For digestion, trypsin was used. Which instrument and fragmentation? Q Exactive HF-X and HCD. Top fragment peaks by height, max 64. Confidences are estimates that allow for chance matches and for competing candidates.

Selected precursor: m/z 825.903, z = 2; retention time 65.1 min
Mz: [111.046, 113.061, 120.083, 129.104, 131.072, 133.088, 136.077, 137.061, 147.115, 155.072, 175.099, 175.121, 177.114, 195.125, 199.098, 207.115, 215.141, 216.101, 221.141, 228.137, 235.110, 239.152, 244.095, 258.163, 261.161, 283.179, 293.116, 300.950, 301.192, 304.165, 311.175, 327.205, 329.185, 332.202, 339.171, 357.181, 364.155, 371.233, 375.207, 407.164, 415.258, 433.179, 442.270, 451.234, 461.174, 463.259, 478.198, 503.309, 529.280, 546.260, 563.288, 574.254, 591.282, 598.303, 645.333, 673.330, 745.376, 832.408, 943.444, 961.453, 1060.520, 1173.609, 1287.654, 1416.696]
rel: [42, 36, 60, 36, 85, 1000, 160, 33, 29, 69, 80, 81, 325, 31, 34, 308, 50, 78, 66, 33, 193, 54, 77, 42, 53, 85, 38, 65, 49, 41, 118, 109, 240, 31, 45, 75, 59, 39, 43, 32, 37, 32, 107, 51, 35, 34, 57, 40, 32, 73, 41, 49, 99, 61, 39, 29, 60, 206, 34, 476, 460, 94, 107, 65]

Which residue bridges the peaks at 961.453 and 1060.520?
It works out to 99.067, which fits valine (V) (residue mass 99.068).

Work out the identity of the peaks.
y1+ +R 175.12
y2+ +E 304.17
y3+ +F 451.23
y4+ +F 598.30
y5+ +F 745.38
y6+ +S 832.41
y7+ +E 961.45
y8+ +V 1060.52
y9+ +L 1173.61
y10+ +N 1287.65
y11+ +E 1416.70
b2+ +AY 235.11
b3+ +E 364.16
b4+ +N 478.20
b5+ +L 591.28
y7-H2O+ 943.44
b4-NH3+ 461.17
b5-NH3+ 574.25
b6-NH3+ 673.33
a2+ 207.12
a5+ 563.29
int(EN-CO) 216.10
int(NL) 228.14
int(EN) 244.10
int(YE) 293.12
int(NLV) 327.21
int(ENL-H2O) 339.17
int(ENL) 357.18
int(YEN) 407.16
F immonium 120.08
Y immonium 136.08

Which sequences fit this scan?
AYENLVESFFFER (very strong)